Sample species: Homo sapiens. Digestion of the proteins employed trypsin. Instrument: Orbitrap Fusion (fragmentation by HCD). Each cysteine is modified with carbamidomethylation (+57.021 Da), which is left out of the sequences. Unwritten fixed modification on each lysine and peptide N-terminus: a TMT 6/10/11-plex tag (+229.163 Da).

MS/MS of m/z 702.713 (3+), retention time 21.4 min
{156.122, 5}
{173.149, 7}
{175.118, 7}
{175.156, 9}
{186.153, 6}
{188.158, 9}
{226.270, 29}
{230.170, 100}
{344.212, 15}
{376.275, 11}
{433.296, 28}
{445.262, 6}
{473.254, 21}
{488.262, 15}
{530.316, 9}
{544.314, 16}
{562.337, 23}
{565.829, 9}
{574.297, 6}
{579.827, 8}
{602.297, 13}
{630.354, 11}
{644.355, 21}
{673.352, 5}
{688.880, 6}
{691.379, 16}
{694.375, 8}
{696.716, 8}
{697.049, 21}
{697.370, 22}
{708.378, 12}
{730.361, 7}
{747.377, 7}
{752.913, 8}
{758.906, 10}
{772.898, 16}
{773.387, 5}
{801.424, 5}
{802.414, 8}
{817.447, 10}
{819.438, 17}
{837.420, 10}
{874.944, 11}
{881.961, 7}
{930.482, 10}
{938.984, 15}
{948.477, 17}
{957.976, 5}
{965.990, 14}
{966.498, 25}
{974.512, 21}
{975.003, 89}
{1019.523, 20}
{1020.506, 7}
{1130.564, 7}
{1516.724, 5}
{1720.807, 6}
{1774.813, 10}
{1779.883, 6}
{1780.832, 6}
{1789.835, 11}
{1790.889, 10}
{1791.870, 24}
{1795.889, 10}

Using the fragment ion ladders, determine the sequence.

Since the precursor at m/z 702.713 has charge 3+, its neutral mass is 2105.117 Da.

The y ladder begins at 19.018 (water plus a proton) and is read from the C-terminus:
y1 376.275: +357.257 = K(+229.16)
y2 433.296: +57.021 = G
y3 562.337: +129.041 = E
y4 691.379: +129.042 = E
y5 819.438: +128.059 = Q
y6 948.477: +129.039 = E
y7 1019.523: +71.046 = A
The last y ion falls 1086.60 short of MH+, which corresponds to a gap (residues unknown)

b ions: N-terminus first, starting mass one proton (1.007):
b1 344.212: +343.205 = N with the terminal +229.16
b2 473.254: +129.042 = E
b3 602.297: +129.043 = E
b4 730.361: +128.064 = Q

Between the cleavages of b 730.361 and y 1019.523, by the precursor mass: 357.25 = K(+229.16)

Spectrum assigned to NEEQKAEQEEGK (calc. 2105.121 Da).

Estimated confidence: confident
Peak annotations: 230.17: cleaved tag; 344.21: b1; 376.28: y1; 433.30: y2; 445.26: a2; 473.25: b2; 544.31: b5²⁺; 562.34: y3; 574.30: a3; 579.83: b6²⁺; 602.30: b3; 644.36: b7²⁺; 691.38: y4; 696.72: prec-H2O³⁺; 708.38: b8²⁺; 730.36: b4; 752.91: y9²⁺; 772.90: b9²⁺; 801.42: y5-H2O; 802.41: y5-NH3; 817.45: y10²⁺; 819.44: y5; 837.42: b10²⁺; 881.96: y11²⁺; 948.48: y6; 1019.52: y7